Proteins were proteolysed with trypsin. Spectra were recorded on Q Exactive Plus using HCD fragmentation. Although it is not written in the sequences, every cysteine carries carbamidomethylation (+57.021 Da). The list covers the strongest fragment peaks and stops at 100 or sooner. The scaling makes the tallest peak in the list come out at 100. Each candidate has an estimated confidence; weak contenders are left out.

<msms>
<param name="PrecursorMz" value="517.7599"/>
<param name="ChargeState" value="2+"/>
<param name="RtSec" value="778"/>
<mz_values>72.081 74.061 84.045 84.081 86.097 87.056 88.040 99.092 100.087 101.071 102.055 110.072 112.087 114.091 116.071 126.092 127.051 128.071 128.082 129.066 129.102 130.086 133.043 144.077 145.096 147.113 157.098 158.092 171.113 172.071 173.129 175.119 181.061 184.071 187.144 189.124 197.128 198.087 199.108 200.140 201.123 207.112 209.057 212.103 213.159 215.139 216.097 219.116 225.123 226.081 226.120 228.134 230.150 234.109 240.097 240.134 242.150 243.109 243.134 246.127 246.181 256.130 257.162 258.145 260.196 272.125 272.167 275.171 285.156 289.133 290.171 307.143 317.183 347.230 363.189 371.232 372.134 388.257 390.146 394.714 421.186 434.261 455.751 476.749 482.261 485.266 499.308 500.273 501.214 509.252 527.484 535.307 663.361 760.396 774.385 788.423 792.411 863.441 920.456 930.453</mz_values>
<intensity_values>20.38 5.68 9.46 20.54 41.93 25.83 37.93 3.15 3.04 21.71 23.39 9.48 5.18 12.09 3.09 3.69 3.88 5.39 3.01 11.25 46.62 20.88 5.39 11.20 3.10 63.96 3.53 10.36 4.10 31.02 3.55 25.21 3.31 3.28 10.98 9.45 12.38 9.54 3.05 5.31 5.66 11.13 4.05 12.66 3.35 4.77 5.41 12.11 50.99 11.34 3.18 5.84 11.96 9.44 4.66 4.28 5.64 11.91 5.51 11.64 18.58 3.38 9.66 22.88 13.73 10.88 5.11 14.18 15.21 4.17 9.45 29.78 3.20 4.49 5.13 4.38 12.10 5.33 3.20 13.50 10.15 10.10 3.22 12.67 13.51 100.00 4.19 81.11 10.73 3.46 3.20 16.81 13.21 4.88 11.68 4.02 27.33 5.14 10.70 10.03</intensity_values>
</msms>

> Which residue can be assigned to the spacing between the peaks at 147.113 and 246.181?
A residue mass of 99.068, that of valine (V), matches the observed gap of 99.068.

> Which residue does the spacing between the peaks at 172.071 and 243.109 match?
Gap of 71.038 observed, consistent with residue mass 71.037 for alanine (A).

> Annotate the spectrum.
{"V immonium": 72.081, "T immonium": 74.061, "E-H2O immonium": 84.045, "K-NH3 immonium": 84.081, "a1": 87.056, "Q immonium": 101.071, "E immonium": 102.055, "y1-H2O": 129.102, "y1-NH3": 130.086, "a2": 144.077, "y1": 147.113, "b2": 172.071, "b3-NH3": 226.081, "b3": 243.109, "y2": 246.181, "y3": 347.230, "y4": 434.261, "precursor-NH3++": 509.252, "y5": 535.307, "y6": 663.361, "y7-H2O": 774.385, "y7": 792.411, "y8": 863.441, "y9": 920.456}

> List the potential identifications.
NGAEQTSTVK
Certainty: 0.99
Alternatives: none in contention

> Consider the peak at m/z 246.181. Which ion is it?
That peak, m/z 246.181, is y2: the last 2 residues (VK), charge 1+.

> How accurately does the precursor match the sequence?
Using the theoretical m/z of 517.7593, one obtains an error of +1.2 ppm.

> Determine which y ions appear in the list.
y1, y2, y3, y4, y5, y6, y7, y8 and y9.